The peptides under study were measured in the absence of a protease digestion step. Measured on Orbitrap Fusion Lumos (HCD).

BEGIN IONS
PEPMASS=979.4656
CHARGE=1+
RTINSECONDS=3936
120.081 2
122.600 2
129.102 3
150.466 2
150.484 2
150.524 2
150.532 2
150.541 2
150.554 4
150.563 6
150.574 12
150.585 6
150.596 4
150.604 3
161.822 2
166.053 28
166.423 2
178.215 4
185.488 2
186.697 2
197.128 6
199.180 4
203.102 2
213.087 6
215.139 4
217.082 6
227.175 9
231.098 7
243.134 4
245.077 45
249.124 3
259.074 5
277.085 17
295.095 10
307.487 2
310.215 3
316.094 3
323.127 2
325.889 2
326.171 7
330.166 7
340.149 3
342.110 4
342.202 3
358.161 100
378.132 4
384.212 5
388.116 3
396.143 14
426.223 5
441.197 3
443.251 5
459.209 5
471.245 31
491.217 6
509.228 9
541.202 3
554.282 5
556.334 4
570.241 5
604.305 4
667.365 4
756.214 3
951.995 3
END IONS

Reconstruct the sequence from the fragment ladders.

Precursor (1+) at m/z 979.4656: neutral mass 978.458 Da.

y ladder, read from the C-terminal end, beginning with water plus a proton (19.018):
y1 166.053: +147.035 = M(+15.99)
y2 295.095: +129.042 = E
y3 396.143: +101.048 = T
y4 509.228: +113.085 = L/I
MH+ - last y ion: 470.24 = a stretch that the mass alone does not identify

Stepping through the b ions from the N-terminus, beginning from a proton (1.007):
b2 245.077: +244.070 = a gap, perhaps D + E, or M(+15.99) + P
b3 358.161: +113.084 = L/I
b4 471.245: +113.084 = L/I

That gives (244.070 Da)LLLTEM(ox); these steps do not settle the rest. I and L are not distinguished.

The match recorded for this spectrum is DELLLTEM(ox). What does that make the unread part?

244.070 Da is DE, whose residues add up to 244.070.
Whole peptide: calculated 978.458 Da, measured 978.458.

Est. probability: 0.99
Ion assignments:
- y1, 166.053
- LT-H2O internal, 197.128
- LL-CO internal, 199.180
- LT internal, 215.139
- a2, 217.082
- LL internal, 227.175
- y2-CH4SO, 231.098
- EL internal, 243.134
- b2, 245.077
- y2-H2O, 277.085
- y2, 295.095
- a3, 330.166
- b3, 358.161
- y3-H2O, 378.132
- y3, 396.143
- a4, 443.251
- b4, 471.245
- y4-H2O, 491.217
- y4, 509.228
- y5-H2O, 604.305
- b6-H2O, 667.365